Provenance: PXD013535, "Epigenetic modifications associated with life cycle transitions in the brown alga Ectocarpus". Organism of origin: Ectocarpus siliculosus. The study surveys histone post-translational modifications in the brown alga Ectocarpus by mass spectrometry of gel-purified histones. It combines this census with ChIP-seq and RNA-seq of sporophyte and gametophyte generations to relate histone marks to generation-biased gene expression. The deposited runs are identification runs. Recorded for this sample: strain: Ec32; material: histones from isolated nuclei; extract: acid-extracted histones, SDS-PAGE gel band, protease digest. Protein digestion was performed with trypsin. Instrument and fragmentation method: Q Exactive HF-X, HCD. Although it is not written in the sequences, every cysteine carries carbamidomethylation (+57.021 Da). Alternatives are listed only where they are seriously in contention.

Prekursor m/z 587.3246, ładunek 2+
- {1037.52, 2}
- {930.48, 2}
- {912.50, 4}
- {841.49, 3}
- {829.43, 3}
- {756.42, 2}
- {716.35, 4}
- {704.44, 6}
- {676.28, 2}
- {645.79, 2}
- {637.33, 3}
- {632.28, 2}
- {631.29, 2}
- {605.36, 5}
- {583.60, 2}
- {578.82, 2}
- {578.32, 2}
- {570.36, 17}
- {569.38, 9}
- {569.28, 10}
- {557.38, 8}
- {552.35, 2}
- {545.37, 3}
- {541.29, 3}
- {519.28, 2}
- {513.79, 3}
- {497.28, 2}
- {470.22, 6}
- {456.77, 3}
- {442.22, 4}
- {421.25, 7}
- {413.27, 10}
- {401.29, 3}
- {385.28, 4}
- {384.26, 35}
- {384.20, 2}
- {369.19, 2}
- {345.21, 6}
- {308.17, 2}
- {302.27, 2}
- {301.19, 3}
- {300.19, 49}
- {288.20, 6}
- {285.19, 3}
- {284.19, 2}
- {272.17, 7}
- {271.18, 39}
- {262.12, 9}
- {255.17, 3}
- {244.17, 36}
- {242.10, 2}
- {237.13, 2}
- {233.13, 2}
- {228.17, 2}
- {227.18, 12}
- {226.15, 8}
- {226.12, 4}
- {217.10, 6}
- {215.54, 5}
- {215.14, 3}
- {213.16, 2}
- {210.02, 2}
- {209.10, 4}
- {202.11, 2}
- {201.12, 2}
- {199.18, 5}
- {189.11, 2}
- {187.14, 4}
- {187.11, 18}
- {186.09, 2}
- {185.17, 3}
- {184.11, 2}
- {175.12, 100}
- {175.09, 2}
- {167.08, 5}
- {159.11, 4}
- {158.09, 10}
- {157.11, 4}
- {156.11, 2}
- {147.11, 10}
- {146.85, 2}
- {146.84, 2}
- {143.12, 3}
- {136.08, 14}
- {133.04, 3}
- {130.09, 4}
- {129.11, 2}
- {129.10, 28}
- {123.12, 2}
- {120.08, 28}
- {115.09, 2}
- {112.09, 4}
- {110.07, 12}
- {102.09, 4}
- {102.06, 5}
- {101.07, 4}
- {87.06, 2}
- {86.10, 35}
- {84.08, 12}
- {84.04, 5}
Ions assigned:
84.08	Imm-K-17
86.10	Imm-L/I
87.06	Imm-N
110.07	Imm-H
120.08	Imm-F
129.10	y1-18
130.09	y1-17
147.11	y1
226.15	y2-18
244.17	y2
262.12	b2
308.17	internal AHV
345.21	y3
384.20	internal HVF
421.25	y7^2
442.22	a4
456.77	y8^2
470.22	b4
513.79	y9^2
541.29	a5
569.28	b5
578.32	prec-18^2
578.82	prec-17^2
605.36	y5
704.44	y6
716.35	b6
829.43	b7
841.49	y7
930.48	b8
Candidate: FNAHVFITPK 99%
Calculated monoisotopic mass: 1172.6342 Da
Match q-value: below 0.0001
Protein: Imm downregulated 15 (Esi_0008_0225, D7G761)
Position in protein: 311-320
Measured neutral mass: 1172.635 Da
Order not shown by the fragments: none